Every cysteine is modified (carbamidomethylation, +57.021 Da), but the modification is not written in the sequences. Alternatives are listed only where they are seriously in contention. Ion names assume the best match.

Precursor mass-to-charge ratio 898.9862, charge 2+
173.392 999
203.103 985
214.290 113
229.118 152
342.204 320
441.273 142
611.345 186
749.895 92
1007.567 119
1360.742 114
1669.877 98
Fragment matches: {"203.10": "y2", "229.12": "b2", "342.20": "b3", "441.27": "b4", "611.35": "b6-H2O", "1007.57": "b10-H2O"}
Peptide call: DLLVSTPVTVSANPTVPS - 0.60
Neutral mass: 1795.958 Da

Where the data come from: The analysed material came from Ferrimicrobium acidiphilum DSM 19497. Digestion: trypsin. Acquisition details: instrument Orbitrap Fusion, fragmentation HCD.